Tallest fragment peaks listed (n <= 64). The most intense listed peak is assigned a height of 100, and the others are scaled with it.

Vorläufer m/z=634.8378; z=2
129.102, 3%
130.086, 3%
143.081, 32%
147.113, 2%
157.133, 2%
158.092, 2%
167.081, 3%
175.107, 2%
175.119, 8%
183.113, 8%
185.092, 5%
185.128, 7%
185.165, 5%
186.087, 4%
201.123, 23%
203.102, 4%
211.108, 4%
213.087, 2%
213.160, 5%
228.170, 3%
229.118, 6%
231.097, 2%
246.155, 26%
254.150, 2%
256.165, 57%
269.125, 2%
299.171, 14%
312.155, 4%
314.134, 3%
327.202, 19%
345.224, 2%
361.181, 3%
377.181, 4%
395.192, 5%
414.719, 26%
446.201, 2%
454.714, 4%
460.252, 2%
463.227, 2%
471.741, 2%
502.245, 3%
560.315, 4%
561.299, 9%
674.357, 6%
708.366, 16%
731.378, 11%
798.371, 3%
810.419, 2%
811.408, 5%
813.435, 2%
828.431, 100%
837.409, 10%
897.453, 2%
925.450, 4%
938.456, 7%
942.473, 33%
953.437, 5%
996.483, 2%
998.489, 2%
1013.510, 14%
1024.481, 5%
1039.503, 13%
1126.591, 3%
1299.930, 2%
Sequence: (+43.01)-VLANPGNSQVAR (confidence 85%)
Monoisotopic mass: 1267.6633 Da
Mass error: -1.8 ppm
Protein: Importin subunit beta-1 (KPNB1, Q14974)
Observed mass: 1267.661 Da
Order not fixed by the main ion series: S8-Q9
Fragment assignments: b1 (143.081) | internal LA-CO (157.133) | y1-NH3 (158.092) | y1 (175.119) | internal LA (185.128) | internal AN (186.087) | a2 (228.170) | y2 (246.155) | b2 (256.165) | internal NPG (269.125) | internal LAN (299.171) | b3 (327.202) | y3 (345.224) | y8²⁺ (414.719) | y9-NH3²⁺ (463.227) | y9²⁺ (471.741) | y5 (560.315) | y6 (674.357) | y7 (731.378) | y8-H2O (810.419) | y8-NH3 (811.408) | y8 (828.431) | y9-NH3 (925.450) | y9 (942.473) | y10-NH3 (996.483) | y10 (1013.510) | y11 (1126.591)

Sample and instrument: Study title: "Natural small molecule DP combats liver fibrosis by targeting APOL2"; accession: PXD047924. The sample was obtained from Homo sapiens. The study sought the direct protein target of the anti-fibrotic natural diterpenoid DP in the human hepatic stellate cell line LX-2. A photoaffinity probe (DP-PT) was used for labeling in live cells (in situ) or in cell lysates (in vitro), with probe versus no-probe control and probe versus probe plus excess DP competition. Sample details: strain: LX-2; material: hepatic stellate cells (live-cell labeling); comparison: 20 µM DP-PT probe versus 20 µM DP-PT probe plus 100 µM DP. Proteins were digested with trypsin. The spectra come from Q Exactive, and fragmentation was by HCD.